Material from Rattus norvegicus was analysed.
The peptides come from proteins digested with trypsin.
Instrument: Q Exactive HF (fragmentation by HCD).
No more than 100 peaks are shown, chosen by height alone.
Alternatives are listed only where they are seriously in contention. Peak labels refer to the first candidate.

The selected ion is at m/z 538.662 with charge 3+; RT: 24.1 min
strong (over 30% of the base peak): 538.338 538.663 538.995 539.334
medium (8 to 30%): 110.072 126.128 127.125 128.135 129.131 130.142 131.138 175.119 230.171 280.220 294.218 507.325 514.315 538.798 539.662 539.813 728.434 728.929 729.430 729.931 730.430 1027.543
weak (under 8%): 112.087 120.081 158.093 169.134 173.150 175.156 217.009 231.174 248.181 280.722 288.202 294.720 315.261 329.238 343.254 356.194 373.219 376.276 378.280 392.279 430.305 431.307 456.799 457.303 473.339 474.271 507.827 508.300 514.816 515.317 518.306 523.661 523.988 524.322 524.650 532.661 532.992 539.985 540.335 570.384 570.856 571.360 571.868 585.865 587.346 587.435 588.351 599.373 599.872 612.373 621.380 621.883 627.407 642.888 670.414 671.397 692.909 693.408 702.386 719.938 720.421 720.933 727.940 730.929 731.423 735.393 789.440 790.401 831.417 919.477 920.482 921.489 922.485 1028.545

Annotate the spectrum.
175.119 = y1 +R, 373.219 = y3 +PT, 474.271 = y4 +T, 587.346 = y5 +I, 702.386 = y6 +D, 831.417 = y7 +E, 1027.543 = y9 +PV, 587.435 = b1 +[TMT6plex]-K[TMT6plex], 294.218 = b1²⁺, 392.279 = b3²⁺ +PV, 456.799 = b4²⁺ +E, 514.315 = b5²⁺ +D, 570.856 = b6²⁺ +I, 621.380 = b7²⁺ +T, 720.421 = b9²⁺ +PT, 158.093 = y1-NH3, 356.194 = y3-NH3, 612.373 = b7-H2O²⁺, 532.661 = parent-H2O³⁺, 532.992 = parent-NH3³⁺, 538.663 = parent³⁺, 112.087 = imm(R-NH3), 230.171 = cleaved tag, 126.128 = reporter ion, 127.125 = reporter ion, 128.135 = reporter ion, 129.131 = reporter ion, 130.142 = reporter ion, 131.138 = reporter ion, 231.174 = cleaved tag isotope, 294.720 = b1²⁺ isotope, 457.303 = b4²⁺ isotope, 514.816 = b5²⁺ isotope, 515.317 = b5²⁺ 2nd isotope, 538.995 = parent³⁺ isotope, 539.334 = parent³⁺ 2nd isotope, 571.360 = b6²⁺ isotope, 588.351 = y5 isotope, 621.883 = b7²⁺ isotope, 1028.545 = y9 isotope

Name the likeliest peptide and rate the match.
[TMT6plex]-K[TMT6plex]PVEDITPTR
Match confidence: 0.99
Competing matches: -